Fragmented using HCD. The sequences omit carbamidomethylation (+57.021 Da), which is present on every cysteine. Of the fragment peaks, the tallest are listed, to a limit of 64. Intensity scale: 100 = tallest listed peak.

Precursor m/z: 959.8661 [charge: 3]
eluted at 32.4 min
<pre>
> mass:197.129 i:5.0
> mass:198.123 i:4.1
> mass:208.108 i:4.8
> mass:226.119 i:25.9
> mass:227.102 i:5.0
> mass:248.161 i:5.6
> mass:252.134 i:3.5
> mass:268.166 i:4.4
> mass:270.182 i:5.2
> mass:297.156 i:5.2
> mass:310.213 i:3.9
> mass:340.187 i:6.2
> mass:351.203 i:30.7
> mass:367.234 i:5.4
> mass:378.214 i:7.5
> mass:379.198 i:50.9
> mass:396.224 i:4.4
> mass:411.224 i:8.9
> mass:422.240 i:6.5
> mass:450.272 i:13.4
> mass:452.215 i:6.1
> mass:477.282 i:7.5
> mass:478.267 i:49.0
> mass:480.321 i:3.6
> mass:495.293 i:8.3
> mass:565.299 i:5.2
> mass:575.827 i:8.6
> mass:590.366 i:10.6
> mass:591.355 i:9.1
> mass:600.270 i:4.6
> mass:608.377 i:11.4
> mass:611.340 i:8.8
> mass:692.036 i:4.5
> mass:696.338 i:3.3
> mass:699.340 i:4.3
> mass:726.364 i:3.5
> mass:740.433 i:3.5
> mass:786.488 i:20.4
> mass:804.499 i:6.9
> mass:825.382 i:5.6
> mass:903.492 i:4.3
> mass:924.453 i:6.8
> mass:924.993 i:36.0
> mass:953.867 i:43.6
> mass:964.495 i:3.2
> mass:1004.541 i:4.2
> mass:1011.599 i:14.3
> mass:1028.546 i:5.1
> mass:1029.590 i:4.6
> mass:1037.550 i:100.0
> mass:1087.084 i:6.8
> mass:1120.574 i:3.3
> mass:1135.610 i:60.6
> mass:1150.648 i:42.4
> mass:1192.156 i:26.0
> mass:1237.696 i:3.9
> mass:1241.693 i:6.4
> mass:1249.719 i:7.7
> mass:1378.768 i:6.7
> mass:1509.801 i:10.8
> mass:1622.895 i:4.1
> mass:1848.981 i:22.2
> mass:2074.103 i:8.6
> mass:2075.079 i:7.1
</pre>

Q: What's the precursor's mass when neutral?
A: In daltons, 2876.576, from (m/z − 1.00728) × 3.

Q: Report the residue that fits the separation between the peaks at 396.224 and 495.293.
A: The interval measures 99.069 and matches valine (V), residue mass 99.068.

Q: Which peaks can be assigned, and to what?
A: 197.129 = internal-PV; 198.123 = a2; 208.108 = b2-H2O; 226.119 = b2; 227.102 = internal-PE; 248.161 = y2; 268.166 = internal-PAV; 270.182 = internal-AVV; 297.156 = b3; 310.213 = internal-VLP; 340.187 = internal-PEI; 367.234 = internal-PAVV; 378.214 = b4-H2O; 379.198 = b4-NH3; 396.224 = b4; 411.224 = y3; 422.240 = internal-PVPQ; 452.215 = internal-PQPE; 477.282 = b5-H2O; 478.267 = b5-NH3; 480.321 = internal-PAVVL; 495.293 = b5; 565.299 = internal-PQPEI; 575.827 = y10++; 590.366 = b6-H2O; 591.355 = b6-NH3; 600.270 = internal-PEIME; 608.377 = b6; 611.340 = y5; 696.338 = internal-PQPEIM; 699.340 = internal-PEIMEV; 726.364 = y6; 786.488 = b8-H2O; 804.499 = b8; 924.993 = y16++; 953.867 = parent-H2O+++; 1011.599 = b10-H2O; 1028.546 = y18-H2O++; 1037.550 = y18++; 1087.084 = y19++; 1135.610 = y20++; 1150.648 = y10; 1192.156 = y21++; 1237.696 = b12-H2O; 1241.693 = y22++; 1249.719 = y11; 1378.768 = y12; 1509.801 = y13; 1622.895 = y14; 1848.981 = y16; 2074.103 = y18

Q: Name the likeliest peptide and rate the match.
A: QPAVVLPVPQPEIMEVPKAKDTVYTK
Reliability: 99%

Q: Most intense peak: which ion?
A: The peak at m/z 1037.550 is the ion y18++, which here means the last 18 residues (PQPEIMEVPKAKDTVYTK), charge 2+.

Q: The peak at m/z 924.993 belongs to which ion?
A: That's y16++ at m/z 924.993, in other words the last 16 residues (PEIMEVPKAKDTVYTK), charge 2+.

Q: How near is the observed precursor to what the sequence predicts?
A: With a calculated m/z of 959.8647, the error comes to +1.5 ppm.